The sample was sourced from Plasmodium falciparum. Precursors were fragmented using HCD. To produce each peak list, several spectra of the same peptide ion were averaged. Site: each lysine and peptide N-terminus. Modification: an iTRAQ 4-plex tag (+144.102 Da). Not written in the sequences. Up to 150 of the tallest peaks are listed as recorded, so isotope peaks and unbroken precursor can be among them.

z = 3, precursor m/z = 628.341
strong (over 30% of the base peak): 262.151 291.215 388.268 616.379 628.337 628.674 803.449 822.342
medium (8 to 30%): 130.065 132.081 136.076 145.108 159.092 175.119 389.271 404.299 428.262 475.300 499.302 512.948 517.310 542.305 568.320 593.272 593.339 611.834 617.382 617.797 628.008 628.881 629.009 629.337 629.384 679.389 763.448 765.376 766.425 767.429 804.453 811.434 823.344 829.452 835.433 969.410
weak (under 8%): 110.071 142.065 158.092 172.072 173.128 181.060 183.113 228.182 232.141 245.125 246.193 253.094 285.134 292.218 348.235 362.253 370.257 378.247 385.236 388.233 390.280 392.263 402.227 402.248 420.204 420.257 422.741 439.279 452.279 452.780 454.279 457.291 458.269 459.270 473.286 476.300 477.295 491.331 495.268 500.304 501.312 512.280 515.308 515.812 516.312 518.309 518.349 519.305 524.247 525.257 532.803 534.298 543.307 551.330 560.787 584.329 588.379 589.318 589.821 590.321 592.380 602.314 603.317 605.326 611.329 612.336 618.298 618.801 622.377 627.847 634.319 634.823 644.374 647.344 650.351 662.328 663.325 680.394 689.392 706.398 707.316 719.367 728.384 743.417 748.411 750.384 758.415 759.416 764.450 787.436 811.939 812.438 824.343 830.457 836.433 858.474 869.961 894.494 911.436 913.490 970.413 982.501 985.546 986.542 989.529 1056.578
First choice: SLTAVFMWPGKDSR
Confidence in the match: very strong, 99%
Chemical formula: C80[13C]6H135N21[15N]2O22S; Share of listed intensity explained: 37%; Backbone bonds with an ion: 9 of 13; Order taken from the database: L2-A4, G10-D12
Marked peaks: cleaved tag at 145.11, y1-NH3 at 158.09, Imm-W at 159.09, y1 at 175.12, b1 at 232.14, y2-NH3 at 245.13, y2 at 262.15, y6^2+ at 402.23, b3-H2O at 428.26, y7^2+ at 495.27, b4-H2O at 499.30, b4-H2O 13C at 500.30, b4 at 517.31, b4 13C at 518.31, PGKD internal at 542.31, PGKD internal 13C at 543.31, y8^2+ at 560.79, a5 at 588.38, b5 at 616.38, b5 13C at 617.38, precursor^3+ at 628.34, precursor^3+ 13C at 628.67, precursor^3+ 13C2 at 629.01, PGKDS internal at 629.34, y9^2+ at 634.32, y9^2+ 13C at 634.82, y5 at 706.40, b6 at 763.45, b6 13C at 764.45, y6 at 803.45, y6 13C at 804.45, b12^2+ at 811.43, b12^2+ 13C at 811.94, b12^2+ 13C2 at 812.44, b7 at 894.49, y7 at 989.53